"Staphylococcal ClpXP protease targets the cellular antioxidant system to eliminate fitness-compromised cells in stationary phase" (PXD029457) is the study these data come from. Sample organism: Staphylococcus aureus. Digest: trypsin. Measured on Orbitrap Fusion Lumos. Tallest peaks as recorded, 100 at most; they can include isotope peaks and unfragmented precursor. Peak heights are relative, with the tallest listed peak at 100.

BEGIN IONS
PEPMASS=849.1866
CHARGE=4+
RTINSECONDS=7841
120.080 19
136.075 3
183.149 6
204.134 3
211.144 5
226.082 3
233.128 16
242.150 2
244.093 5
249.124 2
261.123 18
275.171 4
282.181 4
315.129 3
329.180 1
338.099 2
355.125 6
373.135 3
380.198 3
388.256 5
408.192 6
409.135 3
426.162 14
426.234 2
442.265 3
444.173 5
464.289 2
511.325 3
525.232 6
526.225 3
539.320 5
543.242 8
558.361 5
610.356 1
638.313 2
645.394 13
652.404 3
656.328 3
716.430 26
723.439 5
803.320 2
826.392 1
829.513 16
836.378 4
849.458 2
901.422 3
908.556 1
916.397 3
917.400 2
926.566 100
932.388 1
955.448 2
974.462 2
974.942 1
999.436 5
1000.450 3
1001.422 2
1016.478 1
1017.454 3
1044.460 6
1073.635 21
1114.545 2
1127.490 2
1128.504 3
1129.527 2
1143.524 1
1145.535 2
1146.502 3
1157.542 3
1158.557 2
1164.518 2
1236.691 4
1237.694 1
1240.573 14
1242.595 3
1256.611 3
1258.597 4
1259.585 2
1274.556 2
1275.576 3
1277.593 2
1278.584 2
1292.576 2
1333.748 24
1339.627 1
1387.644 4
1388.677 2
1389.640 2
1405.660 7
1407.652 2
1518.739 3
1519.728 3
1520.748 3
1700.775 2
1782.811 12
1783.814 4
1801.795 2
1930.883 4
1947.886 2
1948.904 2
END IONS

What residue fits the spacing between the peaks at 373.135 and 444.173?
gap=71.038; residue=alanine (A); residue mass=71.037

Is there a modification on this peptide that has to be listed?
Yes, this peptide carries carbamidomethylation on C9.

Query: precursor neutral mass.
3392.717 Da, the result of (m/z minus 1.00728) times 4.

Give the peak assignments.
204.134 y2, 275.171 y3, 388.256 y4, 558.361 y6, 645.394 y7, 716.430 y8, 829.513 y9, 926.566 y10, 1073.635 y11, 1236.691 y12, 1333.748 y13, 244.093 b2, 373.135 b3, 444.173 b4, 543.242 b5, 656.328 b6, 1947.886 b16, 908.556 y10-H2O, 226.082 b2-H2O, 355.125 b3-H2O, 426.162 b4-H2O, 525.232 b5-H2O, 638.313 b6-H2O, 1782.811 b15-H2O, 183.149 int IP-CO, 211.144 int IP, 233.128 int PY-CO, 242.150 int LQ, 249.124 int TF, 261.123 int PY, 282.181 int PLA, 315.129 int NEA, 329.180 int LASG, 408.192 int PYF, 426.234 int PLASG, 539.320 int PLASGI, 120.080 immonium F, 136.075 immonium Y, 1237.694 y12+i, 1783.814 b15-H2O+i, 1948.904 b16+i

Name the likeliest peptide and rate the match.
ENEAVLQYC(cam)VDHQITFIPYFPLASGILAGK (0.99)

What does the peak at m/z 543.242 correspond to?
The peak at m/z 543.242 comes from b5, that is, the first 5 residues (ENEAV), charge 1+.

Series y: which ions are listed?
y2, y3, y4, y6, y7, y8, y9, y10, y11, y12 and y13.